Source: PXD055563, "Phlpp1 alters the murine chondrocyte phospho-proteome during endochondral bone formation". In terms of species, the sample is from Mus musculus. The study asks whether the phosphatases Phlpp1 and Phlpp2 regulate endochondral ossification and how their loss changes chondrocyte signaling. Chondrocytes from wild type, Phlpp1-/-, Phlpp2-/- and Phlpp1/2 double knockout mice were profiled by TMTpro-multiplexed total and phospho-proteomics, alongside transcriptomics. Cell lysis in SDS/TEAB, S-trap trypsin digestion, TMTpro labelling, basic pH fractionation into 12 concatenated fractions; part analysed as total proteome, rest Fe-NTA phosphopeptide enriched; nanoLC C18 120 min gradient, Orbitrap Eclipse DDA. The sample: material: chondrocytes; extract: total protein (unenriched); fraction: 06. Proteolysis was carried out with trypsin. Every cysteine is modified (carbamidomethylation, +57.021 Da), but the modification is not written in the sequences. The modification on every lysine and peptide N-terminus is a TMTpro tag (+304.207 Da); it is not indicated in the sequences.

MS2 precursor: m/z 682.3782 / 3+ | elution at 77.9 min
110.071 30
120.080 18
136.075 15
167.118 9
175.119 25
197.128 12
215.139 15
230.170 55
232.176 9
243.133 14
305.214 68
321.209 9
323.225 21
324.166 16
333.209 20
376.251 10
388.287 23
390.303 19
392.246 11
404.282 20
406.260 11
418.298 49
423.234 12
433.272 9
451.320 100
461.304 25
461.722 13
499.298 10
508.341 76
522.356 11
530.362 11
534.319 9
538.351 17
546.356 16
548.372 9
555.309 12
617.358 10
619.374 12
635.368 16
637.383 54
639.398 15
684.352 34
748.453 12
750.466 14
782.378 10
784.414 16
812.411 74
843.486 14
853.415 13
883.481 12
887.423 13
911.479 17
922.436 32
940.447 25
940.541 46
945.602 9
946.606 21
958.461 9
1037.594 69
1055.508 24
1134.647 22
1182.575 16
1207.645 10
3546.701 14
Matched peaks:
y1 +K: 451.320
y2 +S: 538.351
y3 +T: 639.398
y5 +GF: 843.486
y6 +P: 940.541
y7 +P: 1037.594
y8 +P: 1134.647
y9^2 +V: 617.358
b1 +S: 392.246
b2 +Y: 555.309
b3 +E: 684.352
b4 +Q: 812.411
b5 +V: 911.479
a4: 784.414
a5: 883.481
immonium F: 120.080
immonium Y: 136.075
whole tag: 305.214
Putative IDs:
* SYEQVPPPGFTSK	high
Monoisotopic mass: 2044.1126 Da
Precursor error: +0.1 ppm
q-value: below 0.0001
Taxon: Mus musculus
Order taken from the database: G9-F10
Another precursor seems to contribute: ASATIIEPAGESDNPLR [z=3] - y1 175.119, y4 499.298, b3 534.319, b4 635.368, b5 748.453, y8 887.423, y9 958.461, y10 1055.508